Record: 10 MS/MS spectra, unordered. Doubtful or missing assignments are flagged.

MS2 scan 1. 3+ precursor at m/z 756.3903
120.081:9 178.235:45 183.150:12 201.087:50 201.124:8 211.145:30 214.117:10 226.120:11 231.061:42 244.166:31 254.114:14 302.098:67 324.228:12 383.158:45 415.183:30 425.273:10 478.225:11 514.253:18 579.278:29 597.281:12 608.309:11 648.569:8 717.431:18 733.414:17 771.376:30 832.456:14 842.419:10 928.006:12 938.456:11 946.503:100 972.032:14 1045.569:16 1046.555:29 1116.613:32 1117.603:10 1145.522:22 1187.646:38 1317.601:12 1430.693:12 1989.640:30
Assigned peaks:
y7: 717.431
y8 +D: 832.456
y9 +N: 946.503
y10 +V: 1045.569
y11 +A: 1116.613
y12 +A: 1187.646
b3 +(-17.03)-QAA: 254.114
b4 +E: 383.158
b6 +LT: 597.281
b10: 938.456
b5-H2O: 478.225
b6-H2O: 579.278
a3: 226.120
internal-AAA: 214.117
Assignment: (-17.03)-QAAELTAAQAAAAAVNDGTLASLR (confidence 90%)
Chemical formula: C95H159N29O35
Calculated mass: 2266.1553 Da
Bonds covered: 10 of 23
Taxon: Trichoplusia ni
Order taken from the database: Q1-A3, L5-T6, A7-A10, G18-R24

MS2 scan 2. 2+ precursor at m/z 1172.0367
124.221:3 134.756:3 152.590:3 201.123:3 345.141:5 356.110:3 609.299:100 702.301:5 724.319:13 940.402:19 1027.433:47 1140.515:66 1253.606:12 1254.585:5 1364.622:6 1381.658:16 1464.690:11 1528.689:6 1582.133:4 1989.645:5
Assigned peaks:
y5: 609.299
y6 +D: 724.319
y8 +SE: 940.402
y9 +S: 1027.433
y10 +L: 1140.515
y11 +I: 1253.606
y12 +Q: 1381.658
y13 +M(+15.99): 1528.689
b6: 702.301
y12-NH3: 1364.622
y13-CH4SO: 1464.690
a2: 201.123
internal-TNE: 345.141
Assignment: DITNEELM(+15.99)QILSSEDPSSYR (confidence 90%)
Chemical formula: C97H155N25O40S
Calculated mass: 2342.0584 Da
Bonds covered: 9 of 19
Taxon: Trichoplusia ni
Order taken from the database: D1-E6, S13-E14, P16-R20

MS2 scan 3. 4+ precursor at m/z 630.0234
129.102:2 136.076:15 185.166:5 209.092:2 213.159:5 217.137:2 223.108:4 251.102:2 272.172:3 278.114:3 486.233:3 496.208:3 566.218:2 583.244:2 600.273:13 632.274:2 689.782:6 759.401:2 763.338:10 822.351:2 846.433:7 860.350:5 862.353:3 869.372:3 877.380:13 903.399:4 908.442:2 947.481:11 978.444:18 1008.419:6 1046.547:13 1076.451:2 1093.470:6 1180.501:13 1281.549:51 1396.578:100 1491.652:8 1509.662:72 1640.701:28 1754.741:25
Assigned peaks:
y2 +PR: 272.172
y7: 978.444
y8 +D: 1093.470
y9 +S: 1180.501
y10 +T: 1281.549
y11 +D: 1396.578
y12 +L: 1509.662
y13 +M: 1640.701
y14 +N: 1754.741
b5: 486.233
b6 +N: 600.273
b7 +Y: 763.338
b8 +N: 877.380
b9 +M: 1008.419
y6-NH3: 862.353
y8-NH3: 1076.451
y10-H2O 2+: 632.274
y11-H2O 2+: 689.782
y12-H2O: 1491.652
b6-NH3: 583.244
b8-NH3: 860.350
internal-NY: 278.114
imm(Y): 136.076
Assignment: NKGDANYNMLDTSDVC(+57.02)C(+57.02)MRPR (confidence 98%)
Chemical formula: C99H161N33O36S4
Calculated mass: 2516.0665 Da
Bonds covered: 11 of 20
Taxon: Trichoplusia ni
Order taken from the database: N1-A5, V15-R19, P20-R21

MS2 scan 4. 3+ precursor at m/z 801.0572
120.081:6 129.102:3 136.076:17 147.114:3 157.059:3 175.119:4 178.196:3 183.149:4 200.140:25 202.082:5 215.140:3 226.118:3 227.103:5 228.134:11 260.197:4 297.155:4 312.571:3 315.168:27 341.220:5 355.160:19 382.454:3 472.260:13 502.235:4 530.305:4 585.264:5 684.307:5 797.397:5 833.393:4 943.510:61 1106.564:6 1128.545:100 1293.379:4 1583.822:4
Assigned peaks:
y1 +K: 147.114
y2 +L: 260.197
y8: 943.510
y8 2+: 472.260
y9 +Y: 1106.564
b2 +NS: 202.082
b3 +L: 315.168
y1-H2O: 129.102
b3-H2O: 297.155
internal-PEQ: 355.160
imm(F): 120.081
imm(Y): 136.076
Assignment: NSLYPEQFTQSYPQETEVLK (confidence 90%)
Chemical formula: C108H161N25O37
Calculated mass: 2400.1485 Da
Bonds covered: 6 of 19
Order taken from the database: N1-S2, Y4-S11, P13-V18

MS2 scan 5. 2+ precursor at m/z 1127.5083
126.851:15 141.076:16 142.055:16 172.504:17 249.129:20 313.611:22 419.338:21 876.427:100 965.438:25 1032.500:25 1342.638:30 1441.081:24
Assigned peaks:
y8: 876.427
y10 +GV: 1032.500
y12 +FY: 1342.638
Assignment: AQDGDYYVFYGVPYAGPTDR (confidence 60%)

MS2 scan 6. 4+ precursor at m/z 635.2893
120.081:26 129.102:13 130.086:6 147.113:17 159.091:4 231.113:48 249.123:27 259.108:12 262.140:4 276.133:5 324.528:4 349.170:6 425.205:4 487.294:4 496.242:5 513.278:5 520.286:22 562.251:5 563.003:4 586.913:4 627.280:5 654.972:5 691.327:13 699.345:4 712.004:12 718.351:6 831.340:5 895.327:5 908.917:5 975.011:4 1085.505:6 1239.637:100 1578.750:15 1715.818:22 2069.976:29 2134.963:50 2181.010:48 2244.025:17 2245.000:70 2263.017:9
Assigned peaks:
y1 +K: 147.113
y2 +D: 262.140
y3 +S: 349.170
y4 +F: 496.242
y10: 1239.637
y13 +SHD: 1578.750
y14 +H: 1715.818
y1-H2O: 129.102
y1-NH3: 130.086
y18-CH4SO: 2069.976
y19-H2O: 2244.025
y19-NH3: 2245.000
b2-H2O: 259.108
a2: 249.123
internal-FQ: 276.133
imm(F): 120.081
Assignment: EFQGDVM(+15.99)HSHDYRVPEVFSDK (confidence 90%)
Chemical formula: C111H160N30O37S
Calculated mass: 2537.1281 Da
Bonds covered: 7 of 20
Taxon: Trichoplusia ni
Order taken from the database: E1-M7, S9-D11, Y12-V17

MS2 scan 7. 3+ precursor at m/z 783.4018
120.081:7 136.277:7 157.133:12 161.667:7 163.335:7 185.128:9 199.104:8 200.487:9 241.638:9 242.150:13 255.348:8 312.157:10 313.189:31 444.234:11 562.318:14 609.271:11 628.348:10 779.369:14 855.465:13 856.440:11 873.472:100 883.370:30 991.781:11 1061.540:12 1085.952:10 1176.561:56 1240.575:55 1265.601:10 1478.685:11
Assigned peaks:
y5: 562.318
y8 +PVD: 873.472
y10 +ST: 1061.540
y12 +GM(+15.99): 1265.601
b2 +AL: 185.128
b3 +Q: 313.189
b4 +M: 444.234
b6 +AL: 628.348
b8 +QV: 855.465
y8-NH3: 856.440
a2: 157.133
internal-LQ: 242.150
internal-PVD: 312.157
Assignment: ALQMALQVVEGM(+15.99)STPVDLSNTK (confidence 90%)
Chemical formula: C99H170N26O35S2
Calculated mass: 2347.1763 Da
Bonds covered: 9 of 21
Taxon: Trichoplusia ni
Order taken from the database: A1-L2, A5-L6, Q7-V8, V9-E10, G11-M12, S13-T14, P15-D17, L18-K22

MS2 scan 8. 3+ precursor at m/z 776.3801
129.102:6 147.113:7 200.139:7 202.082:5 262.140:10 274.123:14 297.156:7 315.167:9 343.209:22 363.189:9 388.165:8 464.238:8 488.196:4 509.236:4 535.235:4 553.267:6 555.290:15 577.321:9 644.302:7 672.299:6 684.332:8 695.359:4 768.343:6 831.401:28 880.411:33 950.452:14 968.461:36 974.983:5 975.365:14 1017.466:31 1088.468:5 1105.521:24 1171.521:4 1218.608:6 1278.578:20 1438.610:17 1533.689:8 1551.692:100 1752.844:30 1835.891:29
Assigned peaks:
y3 +APR: 343.209
y5 +PD: 555.290
y6 +E: 684.332
y7 +F: 831.401
y8 +H: 968.461
y9 +H: 1105.521
y9 2+: 553.267
y10 +L: 1218.608
y15: 1752.844
y16 2+ +M(+15.99): 950.452
b3 +LSN: 315.167
y16-CH4SO: 1835.891
b3-H2O: 297.156
Assignment: LSNIM(+15.99)SNYGLLHHFEPDAPR (confidence 99%)
Chemical formula: C103H155N29O31S
Calculated mass: 2326.1165 Da
Bonds covered: 10 of 19
Taxon: Trichoplusia ni
Order taken from the database: L1-N3, S6-L10, P16-D17, A18-R20

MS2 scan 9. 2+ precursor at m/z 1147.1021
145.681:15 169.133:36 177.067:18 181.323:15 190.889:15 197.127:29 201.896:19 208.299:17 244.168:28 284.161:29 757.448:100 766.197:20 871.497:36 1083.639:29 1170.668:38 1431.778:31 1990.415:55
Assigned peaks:
y2 +PK: 244.168
y7: 757.448
y8 +N: 871.497
y10 +VI: 1083.639
y11 +S: 1170.668
y13 +FN: 1431.778
internal-PV-CO: 169.133
internal-PV: 197.127
internal-PVS: 284.161
Assignment: TTPVSSTSTFNSVINPTLTTPK (confidence 90%)
Chemical formula: C100H165N25O36
Calculated mass: 2292.1849 Da
Bonds covered: 6 of 21
Taxon: Trichoplusia ni
Order taken from the database: T1-T9, F10-N11, V13-I14, P16-T20, P21-K22

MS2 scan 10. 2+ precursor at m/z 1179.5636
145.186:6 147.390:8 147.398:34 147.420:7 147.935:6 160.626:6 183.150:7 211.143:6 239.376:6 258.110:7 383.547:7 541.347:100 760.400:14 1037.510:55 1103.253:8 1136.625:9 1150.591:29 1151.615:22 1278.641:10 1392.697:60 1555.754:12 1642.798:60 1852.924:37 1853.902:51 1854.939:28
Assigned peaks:
y6: 760.400
y8 +NY: 1037.510
y9 +L: 1150.591
y10 +Q: 1278.641
y11 +N: 1392.697
y12 +Y: 1555.754
y13 +S: 1642.798
y15 +PL: 1852.924
b3-H2O: 258.110
Assignment: SSTETPLSYNQLNYNETLQR (confidence 90%)
Chemical formula: C100H156N28O38
Calculated mass: 2357.1135 Da
Bonds covered: 8 of 19
Order taken from the database: S1-T5, P6-L7, N13-Y14, N15-R20

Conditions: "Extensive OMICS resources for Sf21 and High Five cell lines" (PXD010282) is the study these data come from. Species listed for the study: Spodoptera frugiperda and Trichoplusia ni. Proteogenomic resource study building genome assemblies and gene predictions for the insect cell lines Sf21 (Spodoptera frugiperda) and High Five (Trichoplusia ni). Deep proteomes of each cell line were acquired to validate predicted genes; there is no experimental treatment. Proteolysis: trypsin. Peaks come from MaxQuant's processed lists, in which most multiply charged fragments are given as 1+.